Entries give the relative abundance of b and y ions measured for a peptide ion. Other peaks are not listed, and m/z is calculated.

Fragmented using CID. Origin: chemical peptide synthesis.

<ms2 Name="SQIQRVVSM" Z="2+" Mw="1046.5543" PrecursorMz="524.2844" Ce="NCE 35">
<peakList>
  <ion MZ="960.53" int="0.1" annotation="y8"/>
  <ion MZ="898.51" int="8.7" annotation="b8"/>
  <ion MZ="832.47" int="17.5" annotation="y7"/>
  <ion MZ="811.48" int="100.0" annotation="b7"/>
  <ion MZ="719.39" int="11.6" annotation="y6"/>
  <ion MZ="712.41" int="18.2" annotation="b6"/>
  <ion MZ="613.34" int="5.2" annotation="b5"/>
  <ion MZ="591.33" int="8.4" annotation="y5"/>
  <ion MZ="457.24" int="5.9" annotation="b4"/>
  <ion MZ="449.76" int="34.2" annotation="b8(2+)"/>
  <ion MZ="416.74" int="1.8" annotation="y7(2+)"/>
  <ion MZ="406.24" int="13.5" annotation="b7(2+)"/>
  <ion MZ="360.20" int="0.5" annotation="y6(2+)"/>
  <ion MZ="356.71" int="4.4" annotation="b6(2+)"/>
  <ion MZ="336.16" int="10.8" annotation="y3"/>
  <ion MZ="329.18" int="6.4" annotation="b3"/>
  <ion MZ="307.17" int="0.3" annotation="b5(2+)"/>
  <ion MZ="296.17" int="0.5" annotation="y5(2+)"/>
  <ion MZ="237.09" int="55.1" annotation="y2"/>
  <ion MZ="216.10" int="13.6" annotation="b2"/>
  <ion MZ="150.06" int="2.8" annotation="y1"/>
</peakList>
</ms2>

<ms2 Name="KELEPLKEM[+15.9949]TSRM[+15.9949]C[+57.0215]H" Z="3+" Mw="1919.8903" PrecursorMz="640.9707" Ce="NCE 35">
<peakList>
  <ion MZ="1421.63" int="0.3" annotation="y11"/>
  <ion MZ="1324.58" int="0.1" annotation="y10"/>
  <ion MZ="1215.63" int="0.1" annotation="b10"/>
  <ion MZ="1211.50" int="0.5" annotation="y9"/>
  <ion MZ="1114.58" int="0.1" annotation="b9"/>
  <ion MZ="1083.40" int="1.8" annotation="y8"/>
  <ion MZ="967.55" int="1.9" annotation="b8"/>
  <ion MZ="954.36" int="2.8" annotation="y7"/>
  <ion MZ="896.90" int="100.0" annotation="y14(2+)"/>
  <ion MZ="883.42" int="14.8" annotation="b14(2+)"/>
  <ion MZ="838.50" int="17.9" annotation="b7"/>
  <ion MZ="832.38" int="83.0" annotation="y13(2+)"/>
  <ion MZ="807.32" int="5.3" annotation="y6"/>
  <ion MZ="803.40" int="4.0" annotation="b13(2+)"/>
  <ion MZ="775.84" int="17.1" annotation="y12(2+)"/>
  <ion MZ="729.88" int="4.1" annotation="b12(2+)"/>
  <ion MZ="711.32" int="69.4" annotation="y11(2+)"/>
  <ion MZ="710.41" int="4.0" annotation="b6"/>
  <ion MZ="706.28" int="3.7" annotation="y5"/>
  <ion MZ="619.24" int="5.2" annotation="y4"/>
  <ion MZ="608.32" int="11.6" annotation="b10(2+)"/>
  <ion MZ="606.25" int="12.1" annotation="y9(2+)"/>
  <ion MZ="597.32" int="5.9" annotation="b5"/>
  <ion MZ="542.20" int="7.4" annotation="y8(2+)"/>
  <ion MZ="500.27" int="8.8" annotation="b4"/>
  <ion MZ="484.28" int="5.4" annotation="b8(2+)"/>
  <ion MZ="477.68" int="5.5" annotation="y7(2+)"/>
  <ion MZ="463.14" int="1.6" annotation="y3"/>
  <ion MZ="419.76" int="0.8" annotation="b7(2+)"/>
  <ion MZ="404.17" int="1.2" annotation="y6(2+)"/>
  <ion MZ="371.23" int="3.7" annotation="b3"/>
  <ion MZ="355.71" int="0.5" annotation="b6(2+)"/>
  <ion MZ="316.11" int="1.3" annotation="y2"/>
  <ion MZ="310.13" int="0.5" annotation="y4(2+)"/>
  <ion MZ="299.17" int="0.8" annotation="b5(2+)"/>
  <ion MZ="258.14" int="3.8" annotation="b2"/>
  <ion MZ="232.08" int="0.1" annotation="y3(2+)"/>
  <ion MZ="186.12" int="0.1" annotation="b3(2+)"/>
</peakList>
</ms2>

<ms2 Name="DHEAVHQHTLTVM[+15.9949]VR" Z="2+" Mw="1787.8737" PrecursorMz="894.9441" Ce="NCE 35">
<peakList>
  <ion MZ="1614.77" int="3.2" annotation="b14"/>
  <ion MZ="1536.80" int="0.8" annotation="y13"/>
  <ion MZ="1515.70" int="0.7" annotation="b13"/>
  <ion MZ="1407.75" int="5.9" annotation="y12"/>
  <ion MZ="1368.67" int="3.1" annotation="b12"/>
  <ion MZ="1336.72" int="7.2" annotation="y11"/>
  <ion MZ="1269.60" int="1.5" annotation="b11"/>
  <ion MZ="1237.65" int="31.1" annotation="y10"/>
  <ion MZ="1168.55" int="4.2" annotation="b10"/>
  <ion MZ="1100.59" int="14.6" annotation="y9"/>
  <ion MZ="1055.47" int="3.6" annotation="b9"/>
  <ion MZ="972.53" int="19.9" annotation="y8"/>
  <ion MZ="954.42" int="5.2" annotation="b8"/>
  <ion MZ="837.43" int="100.0" annotation="y14(2+)"/>
  <ion MZ="835.47" int="10.6" annotation="y7"/>
  <ion MZ="817.36" int="17.4" annotation="b7"/>
  <ion MZ="807.89" int="2.3" annotation="b14(2+)"/>
  <ion MZ="768.90" int="9.3" annotation="y13(2+)"/>
  <ion MZ="758.35" int="2.1" annotation="b13(2+)"/>
  <ion MZ="734.42" int="7.0" annotation="y6"/>
  <ion MZ="704.38" int="11.1" annotation="y12(2+)"/>
  <ion MZ="689.30" int="10.6" annotation="b6"/>
  <ion MZ="684.84" int="0.4" annotation="b12(2+)"/>
  <ion MZ="668.86" int="0.7" annotation="y11(2+)"/>
  <ion MZ="635.30" int="0.5" annotation="b11(2+)"/>
  <ion MZ="621.34" int="8.3" annotation="y5"/>
  <ion MZ="619.33" int="1.8" annotation="y10(2+)"/>
  <ion MZ="584.78" int="0.7" annotation="b10(2+)"/>
  <ion MZ="552.24" int="13.2" annotation="b5"/>
  <ion MZ="550.80" int="0.1" annotation="y9(2+)"/>
  <ion MZ="520.29" int="2.1" annotation="y4"/>
  <ion MZ="453.17" int="10.6" annotation="b4"/>
  <ion MZ="421.22" int="3.0" annotation="y3"/>
  <ion MZ="418.24" int="0.4" annotation="y7(2+)"/>
  <ion MZ="409.18" int="0.2" annotation="b7(2+)"/>
  <ion MZ="382.14" int="7.4" annotation="b3"/>
  <ion MZ="274.19" int="0.1" annotation="y2"/>
  <ion MZ="253.09" int="0.9" annotation="b2"/>
</peakList>
</ms2>

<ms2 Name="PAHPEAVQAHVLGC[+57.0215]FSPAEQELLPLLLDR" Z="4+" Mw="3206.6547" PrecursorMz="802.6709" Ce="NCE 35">
<peakList>
  <ion MZ="1506.85" int="0.4" annotation="y13"/>
  <ion MZ="1409.80" int="0.7" annotation="y12"/>
  <ion MZ="1403.23" int="0.3" annotation="y25(2+)"/>
  <ion MZ="1403.22" int="0.3" annotation="b26(2+)"/>
  <ion MZ="1346.68" int="0.5" annotation="b25(2+)"/>
  <ion MZ="1307.69" int="0.5" annotation="b13"/>
  <ion MZ="1253.66" int="0.1" annotation="y22(2+)"/>
  <ion MZ="1250.66" int="0.8" annotation="b12"/>
  <ion MZ="1241.61" int="11.1" annotation="b23(2+)"/>
  <ion MZ="1209.72" int="0.5" annotation="y10"/>
  <ion MZ="1189.63" int="0.4" annotation="y21(2+)"/>
  <ion MZ="1185.07" int="11.5" annotation="b22(2+)"/>
  <ion MZ="1137.58" int="1.6" annotation="b11"/>
  <ion MZ="1128.53" int="10.0" annotation="b21(2+)"/>
  <ion MZ="1085.58" int="1.0" annotation="y19(2+)"/>
  <ion MZ="1081.66" int="4.4" annotation="y9"/>
  <ion MZ="1064.01" int="5.2" annotation="b20(2+)"/>
  <ion MZ="1037.54" int="2.2" annotation="y28(3+)"/>
  <ion MZ="1013.86" int="2.6" annotation="y27(3+)"/>
  <ion MZ="1011.85" int="3.8" annotation="b28(3+)"/>
  <ion MZ="999.98" int="16.3" annotation="b19(2+)"/>
  <ion MZ="979.51" int="2.7" annotation="y17(2+)"/>
  <ion MZ="973.51" int="6.2" annotation="b27(3+)"/>
  <ion MZ="952.62" int="18.2" annotation="y8"/>
  <ion MZ="935.82" int="18.8" annotation="y25(3+)"/>
  <ion MZ="935.82" int="18.8" annotation="b26(3+)"/>
  <ion MZ="935.46" int="18.8" annotation="b18(2+)"/>
  <ion MZ="901.45" int="2.9" annotation="b9"/>
  <ion MZ="898.12" int="8.2" annotation="b25(3+)"/>
  <ion MZ="892.81" int="2.4" annotation="y24(3+)"/>
  <ion MZ="860.43" int="3.2" annotation="b24(3+)"/>
  <ion MZ="851.41" int="26.5" annotation="b16(2+)"/>
  <ion MZ="839.53" int="24.3" annotation="y7"/>
  <ion MZ="830.42" int="1.2" annotation="b8"/>
  <ion MZ="807.90" int="2.2" annotation="b15(2+)"/>
  <ion MZ="797.45" int="0.2" annotation="y14(2+)"/>
  <ion MZ="793.42" int="42.4" annotation="y21(3+)"/>
  <ion MZ="753.93" int="56.1" annotation="y13(2+)"/>
  <ion MZ="752.69" int="75.2" annotation="b21(3+)"/>
  <ion MZ="734.36" int="10.7" annotation="b14(2+)"/>
  <ion MZ="726.45" int="100.0" annotation="y6"/>
  <ion MZ="709.67" int="10.0" annotation="b20(3+)"/>
  <ion MZ="705.40" int="4.2" annotation="y12(2+)"/>
  <ion MZ="702.36" int="4.1" annotation="b7"/>
  <ion MZ="666.99" int="7.9" annotation="b19(3+)"/>
  <ion MZ="654.35" int="3.5" annotation="b13(2+)"/>
  <ion MZ="629.40" int="4.0" annotation="y5"/>
  <ion MZ="625.84" int="5.0" annotation="b12(2+)"/>
  <ion MZ="605.36" int="2.4" annotation="y10(2+)"/>
  <ion MZ="603.29" int="8.8" annotation="b6"/>
  <ion MZ="600.29" int="1.4" annotation="b17(3+)"/>
  <ion MZ="569.29" int="1.8" annotation="b11(2+)"/>
  <ion MZ="541.33" int="0.9" annotation="y9(2+)"/>
  <ion MZ="532.25" int="1.2" annotation="b5"/>
  <ion MZ="516.31" int="3.3" annotation="y4"/>
  <ion MZ="489.91" int="1.6" annotation="b14(3+)"/>
  <ion MZ="451.23" int="2.3" annotation="b9(2+)"/>
  <ion MZ="420.27" int="3.6" annotation="y7(2+)"/>
  <ion MZ="403.23" int="4.7" annotation="y3"/>
  <ion MZ="403.21" int="4.7" annotation="b4"/>
  <ion MZ="379.86" int="0.2" annotation="b11(3+)"/>
  <ion MZ="363.73" int="3.4" annotation="y6(2+)"/>
  <ion MZ="315.20" int="0.6" annotation="y5(2+)"/>
  <ion MZ="306.16" int="0.3" annotation="b3"/>
  <ion MZ="302.15" int="0.1" annotation="b6(2+)"/>
  <ion MZ="290.15" int="2.1" annotation="y2"/>
</peakList>
</ms2>

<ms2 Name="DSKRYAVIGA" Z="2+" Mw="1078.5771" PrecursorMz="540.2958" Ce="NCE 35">
<peakList>
  <ion MZ="990.54" int="0.5" annotation="b9"/>
  <ion MZ="933.52" int="10.0" annotation="b8"/>
  <ion MZ="877.53" int="7.8" annotation="y8"/>
  <ion MZ="820.43" int="54.0" annotation="b7"/>
  <ion MZ="749.43" int="5.7" annotation="y7"/>
  <ion MZ="721.36" int="15.6" annotation="b6"/>
  <ion MZ="650.33" int="3.9" annotation="b5"/>
  <ion MZ="593.33" int="0.7" annotation="y6"/>
  <ion MZ="495.77" int="25.4" annotation="b9(2+)"/>
  <ion MZ="487.26" int="7.6" annotation="b4"/>
  <ion MZ="482.78" int="42.5" annotation="y9(2+)"/>
  <ion MZ="467.26" int="100.0" annotation="b8(2+)"/>
  <ion MZ="439.27" int="12.1" annotation="y8(2+)"/>
  <ion MZ="430.27" int="3.6" annotation="y5"/>
  <ion MZ="410.72" int="20.6" annotation="b7(2+)"/>
  <ion MZ="361.19" int="2.6" annotation="b6(2+)"/>
  <ion MZ="359.23" int="2.1" annotation="y4"/>
  <ion MZ="331.16" int="0.2" annotation="b3"/>
  <ion MZ="260.16" int="11.8" annotation="y3"/>
  <ion MZ="203.07" int="1.7" annotation="b2"/>
</peakList>
</ms2>

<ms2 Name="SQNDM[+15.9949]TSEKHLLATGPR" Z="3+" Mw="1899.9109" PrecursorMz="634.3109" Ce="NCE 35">
<peakList>
  <ion MZ="1208.67" int="0.3" annotation="y11"/>
  <ion MZ="1121.64" int="7.2" annotation="y10"/>
  <ion MZ="1037.42" int="1.3" annotation="b9"/>
  <ion MZ="992.60" int="2.1" annotation="y9"/>
  <ion MZ="909.33" int="4.5" annotation="b8"/>
  <ion MZ="907.45" int="1.6" annotation="y16(2+)"/>
  <ion MZ="864.51" int="7.6" annotation="y8"/>
  <ion MZ="863.91" int="2.1" annotation="b16(2+)"/>
  <ion MZ="843.42" int="100.0" annotation="y15(2+)"/>
  <ion MZ="815.38" int="3.2" annotation="b15(2+)"/>
  <ion MZ="786.87" int="17.4" annotation="b14(2+)"/>
  <ion MZ="786.40" int="17.4" annotation="y14(2+)"/>
  <ion MZ="780.28" int="1.7" annotation="b7"/>
  <ion MZ="736.35" int="6.9" annotation="b13(2+)"/>
  <ion MZ="728.88" int="16.8" annotation="y13(2+)"/>
  <ion MZ="727.45" int="14.5" annotation="y7"/>
  <ion MZ="700.83" int="7.2" annotation="b12(2+)"/>
  <ion MZ="693.25" int="2.2" annotation="b6"/>
  <ion MZ="655.36" int="7.0" annotation="y12(2+)"/>
  <ion MZ="644.29" int="10.4" annotation="b11(2+)"/>
  <ion MZ="614.36" int="46.2" annotation="y6"/>
  <ion MZ="604.84" int="11.6" annotation="y11(2+)"/>
  <ion MZ="592.20" int="7.0" annotation="b5"/>
  <ion MZ="587.74" int="5.6" annotation="b10(2+)"/>
  <ion MZ="561.32" int="4.1" annotation="y10(2+)"/>
  <ion MZ="519.21" int="5.2" annotation="b9(2+)"/>
  <ion MZ="501.28" int="20.2" annotation="y5"/>
  <ion MZ="496.80" int="11.6" annotation="y9(2+)"/>
  <ion MZ="445.17" int="6.1" annotation="b4"/>
  <ion MZ="432.76" int="11.9" annotation="y8(2+)"/>
  <ion MZ="430.24" int="6.4" annotation="y4"/>
  <ion MZ="364.23" int="0.5" annotation="y7(2+)"/>
  <ion MZ="330.14" int="3.4" annotation="b3"/>
  <ion MZ="329.19" int="4.4" annotation="y3"/>
  <ion MZ="272.17" int="1.1" annotation="y2"/>
  <ion MZ="251.14" int="1.5" annotation="y5(2+)"/>
  <ion MZ="216.10" int="10.3" annotation="b2"/>
</peakList>
</ms2>